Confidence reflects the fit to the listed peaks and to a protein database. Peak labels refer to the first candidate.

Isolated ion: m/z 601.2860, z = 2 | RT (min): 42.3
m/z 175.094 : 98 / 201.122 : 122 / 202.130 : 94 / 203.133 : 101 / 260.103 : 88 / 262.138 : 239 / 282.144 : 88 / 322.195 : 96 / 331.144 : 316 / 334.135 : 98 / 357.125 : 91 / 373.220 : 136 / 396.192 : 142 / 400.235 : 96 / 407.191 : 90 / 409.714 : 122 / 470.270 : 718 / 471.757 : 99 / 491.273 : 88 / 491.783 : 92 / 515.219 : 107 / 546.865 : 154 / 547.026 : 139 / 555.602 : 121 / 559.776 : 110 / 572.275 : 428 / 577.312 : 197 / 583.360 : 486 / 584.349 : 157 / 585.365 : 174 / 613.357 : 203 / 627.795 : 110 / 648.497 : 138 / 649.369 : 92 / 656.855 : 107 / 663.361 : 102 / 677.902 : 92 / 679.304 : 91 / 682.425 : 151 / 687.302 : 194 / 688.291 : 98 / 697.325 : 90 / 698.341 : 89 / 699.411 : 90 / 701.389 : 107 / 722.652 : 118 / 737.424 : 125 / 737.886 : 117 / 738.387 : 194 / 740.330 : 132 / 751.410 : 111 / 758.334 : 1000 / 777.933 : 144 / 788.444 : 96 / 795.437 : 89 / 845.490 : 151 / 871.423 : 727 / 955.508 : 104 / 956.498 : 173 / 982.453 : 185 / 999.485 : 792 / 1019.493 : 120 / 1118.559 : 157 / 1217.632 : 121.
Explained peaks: 262.138 [y2], 331.144 [b3], 407.191 [y3-H2O], 572.275 [y4], 687.302 [y5], 740.330 [y6-H2O], 758.334 [y6], 871.423 [y7], 982.453 [y8-NH3], 999.485 [y8]
Peptide call: AMQIADFYDK, 0.99
Modifications: none
Chemical formula: C54H80N12O17S
Share of listed intensity explained: 36%
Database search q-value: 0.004
Cleavage: one end was not made by the enzyme
Order taken from the database: A1-M2, F7-Y8, D9-K10

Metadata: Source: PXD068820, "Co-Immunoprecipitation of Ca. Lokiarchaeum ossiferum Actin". The sample was prepared from Candidatus Lokiarchaeum ossiferum. Proteins were proteolysed with trypsin. The spectra were recorded on timsTOF HT.